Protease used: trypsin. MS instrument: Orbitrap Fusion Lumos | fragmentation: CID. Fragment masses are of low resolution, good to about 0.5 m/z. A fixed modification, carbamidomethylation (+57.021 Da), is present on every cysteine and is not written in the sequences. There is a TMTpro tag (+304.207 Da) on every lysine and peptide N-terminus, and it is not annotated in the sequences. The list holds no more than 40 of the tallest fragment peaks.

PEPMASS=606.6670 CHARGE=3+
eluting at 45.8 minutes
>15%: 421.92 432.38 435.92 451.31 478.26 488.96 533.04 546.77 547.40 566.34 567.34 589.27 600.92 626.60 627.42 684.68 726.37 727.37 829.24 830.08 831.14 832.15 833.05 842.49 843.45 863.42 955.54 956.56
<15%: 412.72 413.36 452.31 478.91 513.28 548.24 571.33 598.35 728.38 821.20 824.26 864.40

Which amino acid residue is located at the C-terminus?
K, lysine.

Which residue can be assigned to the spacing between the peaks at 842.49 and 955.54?
Between the peaks lies a gap of 113.05, matching leucine or isoleucine (L/I), for which the residue mass is 113.08.

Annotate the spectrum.
y(1) at 451.31; y(2) at 566.34; y(3) at 726.37; y(4) at 863.42; y(4)++ at 432.38; y(5)++ at 488.96; y(8)+++ at 435.92; b(2) at 513.28; b(5) at 842.49; b(5)++ at 421.92; b(6) at 955.54; b(6)++ at 478.26; b(7)++ at 546.77; b(9)++ at 684.68; b(5)-H2O++ at 412.72; a(3) at 598.35; precursor-H2O+++ at 600.92; y(1) M+1 at 452.31; y(2) M+1 at 567.34; y(3) M+1 at 727.37; b(5) M+1 at 843.45; y(4) M+1 at 864.40; b(6) M+1 at 956.56

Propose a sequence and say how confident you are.
AHLSELHCDK (very strong, 99%)

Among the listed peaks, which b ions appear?
b2, b5, b6, b7 and b9.

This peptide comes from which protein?
Hemoglobin subunit beta-2 (P11517), residues 87 to 96 (shared; other genes: 7).